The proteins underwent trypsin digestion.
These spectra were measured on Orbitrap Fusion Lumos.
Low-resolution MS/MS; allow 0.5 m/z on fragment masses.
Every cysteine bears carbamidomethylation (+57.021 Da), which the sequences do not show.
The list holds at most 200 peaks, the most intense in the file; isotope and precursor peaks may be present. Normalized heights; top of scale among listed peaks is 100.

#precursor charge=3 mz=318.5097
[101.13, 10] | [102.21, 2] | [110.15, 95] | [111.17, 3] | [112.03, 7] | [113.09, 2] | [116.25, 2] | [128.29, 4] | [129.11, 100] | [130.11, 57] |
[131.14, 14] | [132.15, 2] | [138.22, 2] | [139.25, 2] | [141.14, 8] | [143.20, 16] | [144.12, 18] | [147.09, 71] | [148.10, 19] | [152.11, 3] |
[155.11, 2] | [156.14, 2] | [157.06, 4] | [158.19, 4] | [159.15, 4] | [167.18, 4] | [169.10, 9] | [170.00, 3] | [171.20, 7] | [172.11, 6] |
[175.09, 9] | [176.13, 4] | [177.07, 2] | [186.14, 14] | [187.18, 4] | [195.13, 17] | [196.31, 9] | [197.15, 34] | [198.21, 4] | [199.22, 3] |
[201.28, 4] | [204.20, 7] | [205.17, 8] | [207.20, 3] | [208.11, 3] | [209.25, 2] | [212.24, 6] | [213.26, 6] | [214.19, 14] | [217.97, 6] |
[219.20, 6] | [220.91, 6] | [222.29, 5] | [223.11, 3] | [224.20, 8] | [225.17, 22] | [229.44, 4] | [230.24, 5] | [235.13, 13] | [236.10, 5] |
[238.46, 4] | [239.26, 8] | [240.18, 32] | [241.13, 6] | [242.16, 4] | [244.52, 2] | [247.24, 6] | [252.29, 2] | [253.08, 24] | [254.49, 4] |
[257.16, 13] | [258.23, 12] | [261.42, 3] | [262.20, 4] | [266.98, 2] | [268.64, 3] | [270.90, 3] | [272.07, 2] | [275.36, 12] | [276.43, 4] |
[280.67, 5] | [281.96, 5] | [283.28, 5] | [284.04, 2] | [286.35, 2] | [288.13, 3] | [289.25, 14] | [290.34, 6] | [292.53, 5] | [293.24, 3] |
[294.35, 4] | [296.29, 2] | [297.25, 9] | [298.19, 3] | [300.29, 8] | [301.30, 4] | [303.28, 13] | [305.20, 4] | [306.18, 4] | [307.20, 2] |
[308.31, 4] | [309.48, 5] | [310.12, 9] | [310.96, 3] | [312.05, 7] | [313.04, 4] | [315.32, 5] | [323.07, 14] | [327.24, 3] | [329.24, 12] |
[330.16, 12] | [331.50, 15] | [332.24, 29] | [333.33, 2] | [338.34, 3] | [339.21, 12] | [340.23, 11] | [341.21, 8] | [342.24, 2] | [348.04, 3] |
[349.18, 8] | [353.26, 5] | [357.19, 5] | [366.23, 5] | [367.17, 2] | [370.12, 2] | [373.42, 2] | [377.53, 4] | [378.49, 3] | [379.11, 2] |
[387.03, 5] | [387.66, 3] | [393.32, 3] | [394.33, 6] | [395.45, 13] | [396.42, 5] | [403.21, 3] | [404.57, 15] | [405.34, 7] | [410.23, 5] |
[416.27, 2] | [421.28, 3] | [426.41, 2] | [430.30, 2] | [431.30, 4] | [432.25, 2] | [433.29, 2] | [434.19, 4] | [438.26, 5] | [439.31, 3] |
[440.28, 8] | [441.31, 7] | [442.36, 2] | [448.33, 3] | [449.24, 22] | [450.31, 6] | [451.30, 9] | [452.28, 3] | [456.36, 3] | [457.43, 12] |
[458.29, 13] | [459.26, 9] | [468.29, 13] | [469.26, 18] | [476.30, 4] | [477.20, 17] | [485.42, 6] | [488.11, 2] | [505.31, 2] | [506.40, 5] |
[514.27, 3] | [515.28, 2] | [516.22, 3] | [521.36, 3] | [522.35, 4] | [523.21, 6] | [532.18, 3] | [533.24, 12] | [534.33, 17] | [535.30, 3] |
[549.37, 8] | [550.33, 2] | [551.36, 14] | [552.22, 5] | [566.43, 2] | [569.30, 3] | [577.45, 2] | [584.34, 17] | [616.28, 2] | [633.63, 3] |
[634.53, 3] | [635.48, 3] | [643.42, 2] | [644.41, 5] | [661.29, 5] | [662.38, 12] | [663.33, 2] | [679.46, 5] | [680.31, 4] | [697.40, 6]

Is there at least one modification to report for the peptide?
None.

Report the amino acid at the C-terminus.
K (lysine).

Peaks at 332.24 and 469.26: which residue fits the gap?
Observed difference: 137.02. Matching residue: histidine (H). Residue mass: 137.06.

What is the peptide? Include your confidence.
KQLDHGQK - 98%

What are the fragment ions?
129.11 b2++ or y1-H2O+; 110.15 Imm-H; 147.09 y1+; 240.18 b2-NH3+; 332.24 y3+; 469.26 y4+; 584.34 y5+; 257.16 b2+ or y2-H2O+; 235.13 y4++; 275.36 y2+; 101.13 a1+

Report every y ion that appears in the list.
y1, y2, y3, y4 and y5.